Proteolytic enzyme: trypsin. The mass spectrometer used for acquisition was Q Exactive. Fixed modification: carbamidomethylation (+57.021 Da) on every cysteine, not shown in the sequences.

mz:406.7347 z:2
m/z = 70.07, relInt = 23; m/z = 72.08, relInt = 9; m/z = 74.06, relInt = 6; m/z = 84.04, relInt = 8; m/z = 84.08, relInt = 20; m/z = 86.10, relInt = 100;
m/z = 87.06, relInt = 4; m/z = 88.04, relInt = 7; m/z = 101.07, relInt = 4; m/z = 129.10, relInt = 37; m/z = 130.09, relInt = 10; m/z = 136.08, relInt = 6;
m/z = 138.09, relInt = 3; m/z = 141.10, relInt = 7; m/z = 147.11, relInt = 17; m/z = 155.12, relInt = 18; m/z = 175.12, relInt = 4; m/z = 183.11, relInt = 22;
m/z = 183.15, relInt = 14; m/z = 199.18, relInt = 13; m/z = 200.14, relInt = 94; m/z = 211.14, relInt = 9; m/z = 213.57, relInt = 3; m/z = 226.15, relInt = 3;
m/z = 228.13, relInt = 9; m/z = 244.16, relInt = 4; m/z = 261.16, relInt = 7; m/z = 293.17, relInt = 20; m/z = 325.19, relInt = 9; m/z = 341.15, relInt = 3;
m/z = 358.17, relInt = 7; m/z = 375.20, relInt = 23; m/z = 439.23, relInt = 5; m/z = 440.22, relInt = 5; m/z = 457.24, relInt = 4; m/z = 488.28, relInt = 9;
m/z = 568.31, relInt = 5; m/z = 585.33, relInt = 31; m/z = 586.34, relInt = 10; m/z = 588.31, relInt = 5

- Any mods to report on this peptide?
  Modifications to report: none.

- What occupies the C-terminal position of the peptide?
  K (lysine).

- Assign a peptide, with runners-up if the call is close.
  {"NLPINNK": "99%"}

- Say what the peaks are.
  imm(P) 70.07, imm(K-NH3) 84.08, imm(L/I) 86.10, a1 87.06, y1-H2O 129.10, y1-NH3 130.09, y1 147.11, internal LP-CO 183.15, a2 200.14, internal LP 211.14, b2 228.13, y2 261.16, y5++ 293.17, b3 325.19, y3-NH3 358.17, y3 375.20, internal PINN 439.23, y4 488.28, y5-NH3 568.31, y5 585.33

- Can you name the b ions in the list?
  b2 and b3.

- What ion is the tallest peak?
  The signal at m/z 86.10 is annotated imm(L/I): the immonium ion of leucine or isoleucine.

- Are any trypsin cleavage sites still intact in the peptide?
  Zero.

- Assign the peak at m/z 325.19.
  The signal at m/z 325.19 corresponds to b3, namely the first 3 residues (NLP), charge 1+.